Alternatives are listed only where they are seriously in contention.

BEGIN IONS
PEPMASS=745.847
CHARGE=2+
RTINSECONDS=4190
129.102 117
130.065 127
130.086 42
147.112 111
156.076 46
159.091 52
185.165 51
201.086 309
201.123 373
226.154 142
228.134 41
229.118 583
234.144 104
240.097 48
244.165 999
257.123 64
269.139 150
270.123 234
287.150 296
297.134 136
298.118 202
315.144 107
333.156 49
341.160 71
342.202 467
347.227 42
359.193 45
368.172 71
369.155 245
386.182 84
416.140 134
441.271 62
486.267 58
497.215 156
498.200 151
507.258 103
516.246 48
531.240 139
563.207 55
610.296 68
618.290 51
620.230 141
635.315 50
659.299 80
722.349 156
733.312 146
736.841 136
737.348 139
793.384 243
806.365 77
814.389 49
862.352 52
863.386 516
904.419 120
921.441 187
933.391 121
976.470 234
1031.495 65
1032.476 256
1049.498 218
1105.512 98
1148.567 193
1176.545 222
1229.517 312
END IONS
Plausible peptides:
* QWAEIGFQGDDPK 99%
Modifications: none
Formula: C67H95N17O22
Calculated monoisotopic mass: 1489.6838 Da
Matched intensity: 54%
Backbone bonds with an ion: 10 of 12
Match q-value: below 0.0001
Order not shown by the fragments: Q1-W2, G9-D10
Matched peaks: 147.112 y1 +K; 244.165 y2 +P; 359.193 y3 +D; 531.240 y5 +GD; 659.299 y6 +Q; 806.365 y7 +F; 863.386 y8 +G; 976.470 y9 +I; 1105.512 y10 +E; 1176.545 y11 +A; 315.144 b2 +QW; 386.182 b3 +A; 129.102 y1-H2O; 130.086 y1-NH3; 226.154 y2-H2O; 297.134 b2-H2O; 298.118 b2-NH3; 368.172 b3-H2O; 369.155 b3-NH3; 497.215 b4-H2O; 498.200 b4-NH3; 610.296 b5-H2O; 814.389 b7-H2O; 1229.517 b11-H2O; 287.150 a2; 736.841 parent-H2O^2; 201.086 internal AE; 333.156 internal GFQ; 416.140 internal QGDD; 159.091 imm W; 737.348 parent-H2O^2+i

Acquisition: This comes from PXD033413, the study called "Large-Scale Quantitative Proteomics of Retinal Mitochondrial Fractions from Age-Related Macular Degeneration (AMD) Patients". Sample organism: Homo sapiens. Sample details: material: retinal pigment epithelium, organelle-enriched fraction; clinical group: no AMD (Minnesota Grading System stage 1). The sample was digested using trypsin. Instrument: Orbitrap Fusion Lumos.